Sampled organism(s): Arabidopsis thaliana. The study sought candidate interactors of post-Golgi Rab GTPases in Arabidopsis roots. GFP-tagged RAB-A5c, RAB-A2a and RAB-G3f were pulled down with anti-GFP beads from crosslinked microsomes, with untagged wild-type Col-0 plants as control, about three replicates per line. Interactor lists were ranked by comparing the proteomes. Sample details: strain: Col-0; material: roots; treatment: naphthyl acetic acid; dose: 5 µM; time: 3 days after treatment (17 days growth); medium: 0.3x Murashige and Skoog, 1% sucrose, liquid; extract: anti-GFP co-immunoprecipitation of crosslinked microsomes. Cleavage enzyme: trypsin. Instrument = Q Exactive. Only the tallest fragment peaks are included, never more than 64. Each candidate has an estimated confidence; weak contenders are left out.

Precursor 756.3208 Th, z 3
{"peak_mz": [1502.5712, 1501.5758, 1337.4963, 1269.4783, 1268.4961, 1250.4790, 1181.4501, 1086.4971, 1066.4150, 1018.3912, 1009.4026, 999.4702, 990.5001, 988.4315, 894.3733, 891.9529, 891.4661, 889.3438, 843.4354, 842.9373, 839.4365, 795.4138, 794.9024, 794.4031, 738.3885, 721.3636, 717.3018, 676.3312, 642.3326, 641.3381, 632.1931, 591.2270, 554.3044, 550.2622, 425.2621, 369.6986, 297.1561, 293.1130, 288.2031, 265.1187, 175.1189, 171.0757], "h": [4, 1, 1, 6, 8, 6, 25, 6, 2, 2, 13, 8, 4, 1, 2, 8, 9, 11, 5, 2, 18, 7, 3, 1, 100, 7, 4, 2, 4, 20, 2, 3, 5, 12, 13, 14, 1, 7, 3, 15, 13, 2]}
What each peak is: 175.12 y1, 288.20 y2, 425.26 y3, 554.30 y4, 641.34 y5, 738.39 y6, 369.70 y6(2+), 839.44 y7, 999.47 y8, 1086.50 y9, 293.11 b2, 550.26 b4, 894.37 b7, 1009.40 b8, 1181.45 b10, 591.23 b10(2+), 721.36 y6-NH3, 1250.48 b11-H2O, 265.12 a2, 632.19 int. PSC(+57.02)DGD
What it could be:
* YETRPSC(+57.02)DGDSC(+57.02)TPSEHLR (99%)
Modified residues: carbamidomethylation on C7 and carbamidomethylation on C12; Molecular formula: C90H139N29O36S2; Theoretical neutral mass: 2265.9379 Da; Error: +1.2 ppm; Intensity explained: 77%; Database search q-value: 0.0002